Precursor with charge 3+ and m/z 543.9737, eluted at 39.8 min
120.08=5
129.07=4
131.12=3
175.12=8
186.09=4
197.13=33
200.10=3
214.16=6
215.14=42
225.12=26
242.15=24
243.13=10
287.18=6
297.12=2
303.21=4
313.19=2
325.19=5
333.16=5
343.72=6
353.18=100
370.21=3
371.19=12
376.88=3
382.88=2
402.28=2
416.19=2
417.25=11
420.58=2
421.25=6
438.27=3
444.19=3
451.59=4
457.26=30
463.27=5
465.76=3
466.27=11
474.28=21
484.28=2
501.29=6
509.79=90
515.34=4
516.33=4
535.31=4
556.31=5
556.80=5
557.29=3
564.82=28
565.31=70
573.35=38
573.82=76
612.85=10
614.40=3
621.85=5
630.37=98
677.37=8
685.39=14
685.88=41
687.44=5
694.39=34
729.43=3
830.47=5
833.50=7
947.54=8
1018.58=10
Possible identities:
1. ELQLQANFLGNVKR, firm, 99%
Formula: C72H120N22O21 | Precursor error: -0.3 ppm | Cleavages seen: 12 of 13 | Order taken from the database: E1-L2
Interpreted peaks: 175.12 y1; 303.21 y2; 402.28 y3; 516.33 y4; 573.35 y5; 287.18 y5^2; 343.72 y6^2; 833.50 y7; 417.25 y7^2; 947.54 y8; 474.28 y8^2; 1018.58 y9; 509.79 y9^2; 573.82 y10^2; 630.37 y11^2; 420.58 y11^3; 694.39 y12^2; 463.27 y12^3; 243.13 b2; 371.19 b3; 484.28 b4; 465.76 y8-NH3^2; 501.29 y9-NH3^2; 565.31 y10-NH3^2; 621.85 y11-NH3^2; 685.88 y12-NH3^2; 225.12 b2-H2O; 353.18 b3-H2O; 466.27 b4-H2O; 215.14 a2; 186.09 internal AN; 200.10 internal QA; 214.16 internal LQ-CO; 242.15 internal LQ; 313.19 internal LQA; 333.16 internal ANF; 370.21 internal QLQ; 120.08 immonium F

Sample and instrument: Sample details: run type: standard. Fragmented by HCD. The peptides are synthetic standards.